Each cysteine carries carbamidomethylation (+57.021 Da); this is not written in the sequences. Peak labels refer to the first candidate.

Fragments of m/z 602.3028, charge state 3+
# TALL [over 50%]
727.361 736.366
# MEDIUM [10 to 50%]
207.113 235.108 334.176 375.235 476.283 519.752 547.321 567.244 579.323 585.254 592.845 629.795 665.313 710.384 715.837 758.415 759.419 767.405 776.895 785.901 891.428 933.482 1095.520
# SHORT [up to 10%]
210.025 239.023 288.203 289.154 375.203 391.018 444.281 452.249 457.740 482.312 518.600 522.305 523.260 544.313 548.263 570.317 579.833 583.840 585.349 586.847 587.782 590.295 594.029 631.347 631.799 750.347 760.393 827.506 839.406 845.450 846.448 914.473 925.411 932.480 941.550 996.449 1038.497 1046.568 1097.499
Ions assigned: 288.203 [y2+ +LR] | 375.235 [y3+ +S] | 476.283 [y4+ +T] | 547.321 [y5+ +A] | 710.384 [y6+ +Y] | 767.405 [y7+ +G] | 914.473 [y8+ +F] | 457.740 [y8++] | 523.260 [y9++ +M] | 587.782 [y10++ +E] | 736.366 [y13++ +PLS] | 785.901 [y14++ +V] | 235.108 [b2+ +AY] | 334.176 [b3+ +V] | 544.313 [b5+ +PL] | 631.347 [b6+ +S] | 760.393 [b7+ +E] | 891.428 [b8+ +M] | 1038.497 [b9+ +F] | 1095.520 [b10+ +G] | 375.203 [y7-H2O++] | 727.361 [y13-H2O++] | 776.895 [y14-H2O++] | 207.113 [a2+]
Proposed sequence: AYVPLSEMFGYATSLR
Est. probability: 0.99
Elemental formula: C83H125N19O24S; Backbone bonds with an ion: 12 of 15; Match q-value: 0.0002; Specificity: one end was not made by the enzyme

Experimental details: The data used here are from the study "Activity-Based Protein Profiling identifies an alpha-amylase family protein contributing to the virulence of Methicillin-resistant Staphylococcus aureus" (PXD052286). Source organism: Staphylococcus aureus. Live cells labelled with biotinylated probes (2 µM) or DMSO, lysed in RIPA, streptavidin enrichment, on-bead trypsin digestion, C18 cleanup; nanoLC C18 60 min gradient, Orbitrap Exploris 480 DDA Top20; Proteome Discoverer 2.5. Conditions of this sample: strain: USA300 JE2; material: cells; medium: tryptic soy agar with 100 mM MgCl2; time: 24 h growth; extract: streptavidin enrichment of probe-labelled proteins. The proteins had been digested by trypsin. Fragmentation technique: CID.